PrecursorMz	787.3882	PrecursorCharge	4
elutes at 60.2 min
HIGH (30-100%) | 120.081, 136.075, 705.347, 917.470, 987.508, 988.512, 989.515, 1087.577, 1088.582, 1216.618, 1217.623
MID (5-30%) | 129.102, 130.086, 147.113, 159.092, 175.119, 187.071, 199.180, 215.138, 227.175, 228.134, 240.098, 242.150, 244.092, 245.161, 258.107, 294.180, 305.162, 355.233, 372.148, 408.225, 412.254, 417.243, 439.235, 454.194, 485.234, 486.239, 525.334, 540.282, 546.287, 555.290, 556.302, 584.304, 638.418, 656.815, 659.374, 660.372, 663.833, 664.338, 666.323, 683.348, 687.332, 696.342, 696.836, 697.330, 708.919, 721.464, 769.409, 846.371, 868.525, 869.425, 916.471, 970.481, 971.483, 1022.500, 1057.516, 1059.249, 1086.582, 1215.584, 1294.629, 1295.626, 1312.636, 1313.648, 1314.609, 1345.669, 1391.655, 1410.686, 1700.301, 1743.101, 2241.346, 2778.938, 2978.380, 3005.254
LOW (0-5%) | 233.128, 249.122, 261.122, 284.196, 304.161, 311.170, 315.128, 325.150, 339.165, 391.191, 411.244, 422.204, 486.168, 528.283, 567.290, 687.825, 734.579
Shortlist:
* IIQLGLTFMNEQGEYPPGTSTWQFNFK	99%
Molecular formula: C146H212N34O42S
Calculated monoisotopic mass: 3145.5219 Da
Error: +0.6 ppm
Matched intensity: 36%
Backbone bonds with an ion: 15 of 26
Measured neutral mass: 3145.524 Da
Stretches of unproven order: L4-G5, T7-Y15, G18-T19
Peaks accounted for:
  705.347 y12++
  136.075 immonium Y
  120.081 immonium F
  199.180 a2
  1313.648 y11 iso1
  355.233 b3
  1312.636 y11
  555.290 y4
  869.425 y6
  159.092 immonium W
  696.836 y12-NH3++
  696.342 y12-H2O++
  227.175 b2
  1057.516 y8
  683.348 y5
  294.180 y2
  1215.584 y10
  147.113 y1
  525.334 b5
  1295.626 y11-NH3
  129.102 y1-H2O
  408.225 y3
  721.464 b7-H2O
  868.525 b8-H2O
  970.481 y7
  412.254 int(IQLG)
  1294.629 y11-H2O
  1391.655 y12-H2O
  638.418 b6
  666.323 y5-NH3
  656.815 y11++
  372.148 int(NEQ)
  130.086 y1-NH3
  391.191 y3-NH3
  315.128 int(EQG)
  284.196 int(LGL)

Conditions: The sample material stems from Homo sapiens. The proteins had been digested by trypsin. How were the ions fragmented? By HCD.